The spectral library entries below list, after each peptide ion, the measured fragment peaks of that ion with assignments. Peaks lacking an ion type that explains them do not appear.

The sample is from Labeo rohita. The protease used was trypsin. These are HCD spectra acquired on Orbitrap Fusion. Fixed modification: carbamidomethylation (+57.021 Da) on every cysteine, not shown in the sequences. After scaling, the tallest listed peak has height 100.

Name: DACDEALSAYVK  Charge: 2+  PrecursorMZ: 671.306
129.1008 45 y1-H2O
130.0848 24 y1-NH3
133.0416 93 imm. C(cam)
136.0744 37 imm. Y
147.1110 52 y1
159.0747 58 a2
187.0695 41 b2
246.1790 31 y2
316.1120 9 int DEA
347.1001 34 b3
405.1049 19 int CDE
409.2411 25 y3
462.1254 13 b4
476.1421 17 int ACDE
480.2784 27 y4
567.3104 65 y5
569.2616 18 y10-H2O 2+
680.3932 46 y6
751.4295 71 y7
880.4728 54 y8
977.4944 11 y9-H2O
995.4962 100 y9
1155.5275 25 y10
1208.5626 13 y11-H2O
1209.5728 18 y11-H2O isotope
Confidence: very high, 99%

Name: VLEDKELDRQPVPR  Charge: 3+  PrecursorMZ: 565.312
175.1178 9 y1
185.1636 44 a2
201.1221 12 int LD-CO
213.1585 18 b2
215.1378 5 int LE-CO
226.1178 4 int QP
229.1167 6 int LD
243.1327 4 int LE
244.1295 3 int DK
255.1437 4 y2-NH3
272.1692 6 y2
376.7283 15 y6 2+
451.5798 4 y11 3+
468.2933 6 y4
490.7828 8 y8 2+
494.5929 7 y12 3+
532.2881 34 y13 3+
555.3046 14 y9 2+
619.3518 32 y10 2+
668.3578 4 y11-NH3 2+
676.8654 36 y11 2+
732.3784 14 y12-H2O 2+
732.8802 15 y12-H2O 2+ isotope
741.3854 100 y12 2+
752.4501 4 y6
789.4147 3 y13-NH3 2+
797.9281 35 y13 2+
Confidence: very high, 99%